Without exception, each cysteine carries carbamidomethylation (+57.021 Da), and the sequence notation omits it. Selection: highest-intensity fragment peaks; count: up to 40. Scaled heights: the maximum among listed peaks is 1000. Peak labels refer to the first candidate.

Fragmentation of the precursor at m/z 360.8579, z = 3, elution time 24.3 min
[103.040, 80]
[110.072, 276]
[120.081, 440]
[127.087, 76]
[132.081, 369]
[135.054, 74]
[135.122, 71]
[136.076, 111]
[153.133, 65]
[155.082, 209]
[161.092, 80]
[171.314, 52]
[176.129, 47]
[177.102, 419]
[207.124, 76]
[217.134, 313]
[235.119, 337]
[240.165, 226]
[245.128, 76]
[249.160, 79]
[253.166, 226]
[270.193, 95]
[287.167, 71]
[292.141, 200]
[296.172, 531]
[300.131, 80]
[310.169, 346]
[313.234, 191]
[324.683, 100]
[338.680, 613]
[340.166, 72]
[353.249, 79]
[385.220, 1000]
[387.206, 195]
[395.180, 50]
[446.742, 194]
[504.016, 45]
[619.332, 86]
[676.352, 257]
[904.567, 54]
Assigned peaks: 161.092 y2 +AA, 270.193 b2 +IR, 385.220 b3 +D, 619.332 b5 +PH, 310.169 b5++, 676.352 b6 +G, 338.680 b6++, 387.206 b7++ +P, 253.166 b2-NH3, 127.087 b2-NH3++, 155.082 internal GP, 207.124 internal PH-CO, 217.134 internal PF-CO, 235.119 internal PH, 245.128 internal PF, 292.141 internal PHG, 110.072 H immonium, 120.081 F immonium
Proposed peptide: IRDPHGPFAA
ID confidence: 0.99
Precursor error: +0.6 ppm
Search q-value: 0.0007
Source protein: Mucin-2 (Fcgbp, E9Q9C6)
Neutral mass: 1079.552 Da
Specificity: one end was not made by the enzyme

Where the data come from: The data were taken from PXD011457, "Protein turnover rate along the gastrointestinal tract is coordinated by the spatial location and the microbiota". Source species: Mus musculus. Recorded for this sample: treatment: germ-free. Proteins were digested with trypsin. Fragmentation = HCD.